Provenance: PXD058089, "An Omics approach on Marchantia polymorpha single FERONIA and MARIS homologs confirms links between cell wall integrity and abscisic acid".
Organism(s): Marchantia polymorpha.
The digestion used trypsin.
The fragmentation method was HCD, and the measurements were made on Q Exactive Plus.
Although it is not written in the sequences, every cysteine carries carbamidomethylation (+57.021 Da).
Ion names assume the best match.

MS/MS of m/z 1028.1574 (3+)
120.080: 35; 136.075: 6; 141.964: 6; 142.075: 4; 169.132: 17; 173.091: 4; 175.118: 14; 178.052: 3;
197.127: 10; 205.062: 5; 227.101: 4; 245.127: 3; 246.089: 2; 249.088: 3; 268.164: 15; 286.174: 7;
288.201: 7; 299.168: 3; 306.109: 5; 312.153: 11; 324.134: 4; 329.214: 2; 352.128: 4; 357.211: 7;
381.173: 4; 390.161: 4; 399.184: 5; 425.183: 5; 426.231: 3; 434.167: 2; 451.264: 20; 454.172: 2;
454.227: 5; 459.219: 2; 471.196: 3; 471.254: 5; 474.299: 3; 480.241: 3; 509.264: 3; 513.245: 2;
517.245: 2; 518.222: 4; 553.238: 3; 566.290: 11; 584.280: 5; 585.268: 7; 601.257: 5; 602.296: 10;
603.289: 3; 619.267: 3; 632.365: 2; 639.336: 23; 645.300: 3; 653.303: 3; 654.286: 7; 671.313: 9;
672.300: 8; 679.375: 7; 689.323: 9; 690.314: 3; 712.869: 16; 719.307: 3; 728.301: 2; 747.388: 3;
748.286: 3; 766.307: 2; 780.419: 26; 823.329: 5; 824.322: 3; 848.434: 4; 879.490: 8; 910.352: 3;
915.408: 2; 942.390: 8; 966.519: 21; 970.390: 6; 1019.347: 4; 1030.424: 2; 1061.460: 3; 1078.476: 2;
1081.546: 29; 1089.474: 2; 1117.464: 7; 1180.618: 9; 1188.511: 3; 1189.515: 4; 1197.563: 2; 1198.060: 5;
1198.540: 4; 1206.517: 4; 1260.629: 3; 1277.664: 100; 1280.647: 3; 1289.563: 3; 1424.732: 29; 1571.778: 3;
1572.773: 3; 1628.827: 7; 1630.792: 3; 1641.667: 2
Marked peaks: 120.080 (F immonium), 136.075 (Y immonium), 169.132 (internal PV-CO), 173.091 (b2), 175.118 (y1), 197.127 (internal PV), 205.062 (internal M[+15.9949]G), 227.101 (internal PE), 245.127 (internal FP), 246.089 (internal NM), 249.088 (internal TM[+15.9949]), 268.164 (b3-H2O), 286.174 (b3), 288.201 (y2), 299.168 (internal IAN), 306.109 (internal TM[+15.9949]G), 312.153 (internal PVD), 329.214 (a4), 352.128 (internal M[+15.9949]GF), 357.211 (b4), 390.161 (internal PEY), 399.184 (internal PVDS), 451.264 (y3), 454.227 (b5-NH3), 459.219 (internal FPVD), 471.254 (b5), 518.222 (internal PEYGA), 566.290 (y4), 584.280 (b6-H2O), 585.268 (b6-NH3), 602.296 (b6), 619.267 (internal PEYGAT), 639.336 (y11^2+), 671.313 (b7-H2O), 672.300 (b7-NH3), 679.375 (y5), 689.323 (b7), 712.869 (y12^2+), 780.419 (y6), 879.490 (y7), 966.519 (y8), 1061.460 (b10-NH3), 1078.476 (b10), 1081.546 (y9), 1180.618 (y10), 1189.515 (b12-NH3), 1197.563 (y21^2+), 1198.060 (y21^2+ iso1), 1260.629 (y11-NH3), 1277.664 (y11), 1289.563 (b13-H2O), 1424.732 (y12), 1628.827 (y14), 1641.667 (b16-NH3)
Ranked matches:
#1 ATIANMSPEYGATM[+15.9949]GFFPVDSVTLDYLR [99%]
Mods: oxidation on M14
Formula: C138H208N32O44S2
Error: +1.3 ppm
Backbone bonds with an ion: 20 of 27
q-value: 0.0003
Protein: aconitate hydratase (AXG93_1409s1050, A0A176WHX0)
Location: 532-559
Neutral mass: 3081.450 Da
Order not shown by the fragments: A1-T2, P8-Y10, G11-M14, G15-F16